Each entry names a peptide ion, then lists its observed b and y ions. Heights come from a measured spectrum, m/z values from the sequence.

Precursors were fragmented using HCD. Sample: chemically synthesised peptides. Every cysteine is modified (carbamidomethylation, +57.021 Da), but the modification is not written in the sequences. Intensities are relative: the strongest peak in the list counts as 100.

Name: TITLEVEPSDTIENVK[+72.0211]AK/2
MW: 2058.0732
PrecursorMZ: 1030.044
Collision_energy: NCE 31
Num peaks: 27
147.113 10 y1+
215.139 41 b2+
218.150 15 y2+
316.187 24 b3+
418.266 20 y3+
429.271 4 b4+
517.334 2 y4+
545.293 1 y9++
558.313 26 b5+
631.377 10 y5+
637.335 14 y11++
657.382 13 b6+
760.420 10 y6+
815.912 5 y14++
873.504 1 y7+
921.473 1 b16++
974.552 8 y8+
1089.579 4 y9+
1176.611 1 y10+
1273.663 100 y11+
1402.706 42 y12+
1501.774 23 y13+
1630.817 8 y14+
1641.822 1 b15+
1743.901 1 y15+
1844.949 1 y16+
1912.975 1 b17+

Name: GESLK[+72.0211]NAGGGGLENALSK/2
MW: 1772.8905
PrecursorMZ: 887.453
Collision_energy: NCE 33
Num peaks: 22
147.113 13 y1+
187.071 18 b2+
234.145 30 y2+
274.103 30 b3+
347.229 23 y3+
387.187 18 b4+
418.266 14 y4+
532.309 24 y5+
587.304 7 b5+
661.352 14 y6+
694.362 3 y14++
701.346 2 b6+
772.384 6 b7+
774.436 3 y7+
829.405 1 b8+
831.457 11 y8+
888.479 16 y9+
945.500 28 y10+
1002.521 100 y11+
1073.559 56 y12+
1187.601 83 y13+
1387.718 23 y14+

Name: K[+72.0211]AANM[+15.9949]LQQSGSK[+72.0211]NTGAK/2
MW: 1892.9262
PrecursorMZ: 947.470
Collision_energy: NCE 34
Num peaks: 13
147.113 19 y1+
272.160 43 b2+
275.171 26 y3+
343.198 78 b3+
376.219 37 y4+
490.262 39 y5+
604.276 21 b5+
690.378 40 y6+
834.432 51 y8+
921.464 100 y9+
1049.522 47 y10+
1177.581 40 y11+
1290.665 41 y12+

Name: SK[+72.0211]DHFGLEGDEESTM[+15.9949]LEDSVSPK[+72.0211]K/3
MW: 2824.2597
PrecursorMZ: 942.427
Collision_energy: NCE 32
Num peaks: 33
147.113 42 y1+
288.155 13 b2+
347.229 16 y2+
403.182 1 b3+
444.282 100 y3+
493.733 3 b8++
531.314 97 y4+
540.241 5 b4+
579.757 4 b10++
611.305 3 y10++
630.382 2 y5+
644.278 6 b11++
687.310 2 b5+
705.345 4 y12++
708.799 20 b12++
717.414 19 y6+
752.315 7 b13++
832.441 39 y7+
857.415 14 b7+
920.412 4 y16++
961.484 37 y8+
986.458 11 b8+
997.420 1 b17++
1043.479 7 b9+
1074.568 21 y9+
1143.520 4 y20++
1158.506 15 b10+
1221.603 7 y10+
1269.563 2 y22++
1287.549 19 b11+
1322.651 5 y11+
1409.683 22 y12+
1839.816 1 y16+

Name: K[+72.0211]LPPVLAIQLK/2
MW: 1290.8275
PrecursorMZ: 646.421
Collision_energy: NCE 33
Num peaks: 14
147.113 6 y1+
260.197 6 y2+
314.207 9 b2+
388.255 4 y3+
411.260 3 b3+
441.295 23 y8++
489.821 100 y9++
501.340 6 y4+
572.377 8 y5+
685.461 15 y6+
784.529 7 y7+
881.582 27 y8+
978.635 73 y9+
1091.719 1 y10+

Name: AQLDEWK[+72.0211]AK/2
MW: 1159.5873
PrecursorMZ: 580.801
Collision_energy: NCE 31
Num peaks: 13
147.113 24 y1+
200.103 100 b2+
218.150 25 y2+
313.187 5 b3+
367.198 2 y5++
418.266 21 y3+
481.253 5 y7++
557.257 1 b5+
604.345 10 y4+
733.388 10 y5+
743.336 1 b6+
848.415 19 y6+
961.499 17 y7+

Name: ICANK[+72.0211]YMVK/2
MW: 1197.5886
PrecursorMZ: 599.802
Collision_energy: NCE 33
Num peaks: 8
147.113 23 y1+
246.181 14 y2+
377.222 19 y3+
463.244 1 y7++
540.285 23 y4+
740.401 17 y5+
854.444 38 y6+
925.481 100 y7+

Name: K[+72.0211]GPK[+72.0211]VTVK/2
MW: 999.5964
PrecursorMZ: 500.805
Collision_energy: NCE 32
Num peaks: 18
147.113 100 y1+
246.181 29 y2+
258.145 49 b2+
278.160 2 b4++
323.710 1 y5++
347.229 26 y3+
355.198 24 b3+
372.237 70 y6++
378.219 4 b6++
400.747 9 y7++
446.297 16 y4+
555.314 23 b4+
646.413 12 y5+
654.382 18 b5+
743.466 90 y6+
755.430 7 b6+
800.488 85 y7+
854.498 5 b7+

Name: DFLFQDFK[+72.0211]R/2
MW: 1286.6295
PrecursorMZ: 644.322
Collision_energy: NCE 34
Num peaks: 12
175.119 29 y1+
263.103 85 b2+
375.235 7 y2+
376.187 16 b3+
383.198 2 y5++
513.274 2 y7++
522.303 32 y3+
523.255 2 b4+
637.330 36 y4+
765.389 61 y5+
912.457 100 y6+
1025.542 32 y7+

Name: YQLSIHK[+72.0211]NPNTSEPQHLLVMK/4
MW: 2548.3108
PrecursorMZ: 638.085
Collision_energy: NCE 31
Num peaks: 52
147.113 37 y1+
278.153 44 y2+
290.174 1 y7+++
292.129 100 b2+
370.728 6 y6++
371.698 1 b6++
377.222 13 y3+
405.213 6 b3+
423.219 1 b10+++
434.757 1 y7++
456.902 1 b11+++
466.247 8 y12+++
471.756 4 b7++
483.284 77 y8++
490.306 15 y4+
498.598 10 y13+++
528.777 2 b8++
547.805 2 y9++
591.321 8 y10++
603.317 2 y15+++
603.390 15 y5+
641.845 8 y11++
649.004 10 y16+++
684.849 5 b11++
686.698 4 y17+++
698.866 1 y12++
715.709 12 y18+++
740.449 21 y6+
742.388 3 b6+
747.393 34 y13++
753.404 13 y19+++
792.886 1 b13++
796.090 4 y20+++
804.414 5 y14++
868.507 4 y7+
904.472 6 y15++
905.442 1 b15++
942.504 3 b7+
965.560 62 y8+
973.002 4 y16++
1029.544 5 y17++
1056.547 10 b8+
1073.060 1 y18++
1094.603 9 y9+
1129.602 1 y19++
1136.590 1 b19++
1153.600 1 b9+
1181.635 8 y10+
1282.682 7 y11+
1493.778 1 y13+
1584.765 1 b13+
1607.821 2 y14+

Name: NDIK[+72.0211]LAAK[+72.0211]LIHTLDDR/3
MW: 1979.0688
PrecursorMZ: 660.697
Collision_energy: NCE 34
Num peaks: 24
175.119 50 y1+
230.077 100 b2+
290.146 97 y2+
343.161 52 b3+
378.685 7 y6++
405.173 11 y3+
435.227 3 y7++
491.769 2 y8++
518.257 14 y4+
543.277 11 b4+
591.828 12 y9++
619.305 40 y5+
627.346 24 y10++
662.865 42 y11++
719.407 35 y12++
756.363 91 y6+
819.465 18 y13++
869.448 65 y7+
876.007 3 y14++
982.532 55 y8+
1182.648 22 y9+
1253.685 26 y10+
1324.722 28 y11+
1437.806 7 y12+

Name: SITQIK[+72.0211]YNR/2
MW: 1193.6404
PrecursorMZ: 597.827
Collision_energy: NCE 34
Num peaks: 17
175.119 13 y1+
201.123 34 b2+
289.162 11 y2+
302.171 8 b3+
326.674 2 y4++
383.216 3 y5++
430.230 4 b4+
447.246 2 y6++
452.225 35 y3+
497.769 2 y7++
543.314 5 b5+
554.311 1 y8++
652.341 75 y4+
743.430 1 b6+
765.425 81 y5+
893.484 36 y6+
994.532 100 y7+